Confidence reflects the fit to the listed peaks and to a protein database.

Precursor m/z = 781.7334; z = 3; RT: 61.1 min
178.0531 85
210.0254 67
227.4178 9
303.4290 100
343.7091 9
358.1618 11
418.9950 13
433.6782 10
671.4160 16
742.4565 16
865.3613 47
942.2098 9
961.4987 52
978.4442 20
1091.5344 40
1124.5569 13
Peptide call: NRMDAYNIIKYPLTTEAAMK 0.90
From protein: Large ribosomal subunit protein uL23 N-terminal domain-containing protein (Dvir\GJ12535, B4LBU6) | Residues: 189-208 | Precursor neutral mass: 2342.178 Da
Peak identities: y9 961.4987; b7 865.3613; b9 1091.5344; b8 978.4442; y10 1124.5569

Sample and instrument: Species: Drosophila virilis. Experimental condition: treatment: FLAG-only control pull-down; extract: anti-FLAG affinity purification, on-bead tryptic digest. Cleaved with trypsin. How were the spectra acquired? On Q Exactive HF, using HCD.